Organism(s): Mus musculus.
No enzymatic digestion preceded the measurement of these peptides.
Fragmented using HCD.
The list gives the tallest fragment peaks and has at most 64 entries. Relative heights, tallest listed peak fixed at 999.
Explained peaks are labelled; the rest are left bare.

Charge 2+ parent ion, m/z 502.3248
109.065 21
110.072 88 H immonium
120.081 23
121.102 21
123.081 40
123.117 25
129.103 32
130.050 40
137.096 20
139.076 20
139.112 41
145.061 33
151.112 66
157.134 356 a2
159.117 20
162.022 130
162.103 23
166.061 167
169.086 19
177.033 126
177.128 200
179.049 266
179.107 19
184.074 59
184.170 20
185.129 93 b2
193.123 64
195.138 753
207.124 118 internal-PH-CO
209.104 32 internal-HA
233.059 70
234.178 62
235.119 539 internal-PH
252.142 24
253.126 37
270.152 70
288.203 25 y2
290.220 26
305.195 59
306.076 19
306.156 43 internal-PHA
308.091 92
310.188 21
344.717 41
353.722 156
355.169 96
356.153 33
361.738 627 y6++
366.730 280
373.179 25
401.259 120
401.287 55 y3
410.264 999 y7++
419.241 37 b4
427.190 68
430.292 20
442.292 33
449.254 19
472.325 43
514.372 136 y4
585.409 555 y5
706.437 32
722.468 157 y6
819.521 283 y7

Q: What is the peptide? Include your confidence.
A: ALPHAILRL (99%)

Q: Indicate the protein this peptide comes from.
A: Actin, cytoplasmic 2 (Actg1, P63260), residues 170 to 178; number of other genes with the same peptide: 2.

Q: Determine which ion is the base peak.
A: m/z 410.264 = y7++; the last 7 residues (PHAILRL), charge 2+.